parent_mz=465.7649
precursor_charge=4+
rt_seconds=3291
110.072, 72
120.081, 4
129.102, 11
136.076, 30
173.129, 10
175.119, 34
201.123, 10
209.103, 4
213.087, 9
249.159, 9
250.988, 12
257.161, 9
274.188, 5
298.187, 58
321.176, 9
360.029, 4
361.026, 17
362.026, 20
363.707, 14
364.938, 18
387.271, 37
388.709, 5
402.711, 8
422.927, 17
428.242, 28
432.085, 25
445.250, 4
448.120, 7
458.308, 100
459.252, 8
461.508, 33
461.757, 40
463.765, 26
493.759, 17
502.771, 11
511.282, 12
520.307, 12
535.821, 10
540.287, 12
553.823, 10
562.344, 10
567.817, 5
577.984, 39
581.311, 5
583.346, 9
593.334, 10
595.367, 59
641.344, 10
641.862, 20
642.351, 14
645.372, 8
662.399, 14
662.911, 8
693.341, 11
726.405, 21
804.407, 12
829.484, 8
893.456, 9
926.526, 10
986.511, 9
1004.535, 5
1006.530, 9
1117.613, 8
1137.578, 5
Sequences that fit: {"KLRMEYLSLMHAIVR": "99%"}
Modified residues: none | Calculated monoisotopic mass: 1859.0274 Da | Matched intensity: 65% | Bonds covered: 11 of 14 | Protein: NCK-interacting protein with SH3 domain (NCKIPSD, Q9NZQ3) | Protein positions: 655-669
Peak assignments: {"175.119": "y1", "274.188": "y2", "387.271": "y3", "458.308": "y4", "595.367": "y5", "298.187": "y5^2", "726.405": "y6", "363.707": "y6^2", "926.526": "y8", "463.765": "y8^2", "520.307": "y9^2", "540.287": "y13^3", "577.984": "y14^3", "511.282": "b8^2", "567.817": "b9^2", "257.161": "y2-NH3", "641.344": "b5-NH3", "321.176": "b5-NH3^2", "804.407": "b6-NH3", "402.711": "b6-NH3^2", "459.252": "b7-NH3^2", "1117.613": "b9-NH3", "461.508": "precursor-NH3^4", "173.129": "int(LS-CO)", "201.123": "int(LS)", "209.103": "int(HA)", "445.250": "int(LSLM)", "110.072": "H immonium", "136.076": "Y immonium", "461.757": "precursor-NH3^4 isotope"}

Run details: Sample source (organism): Homo sapiens. The data were collected using HCD fragmentation.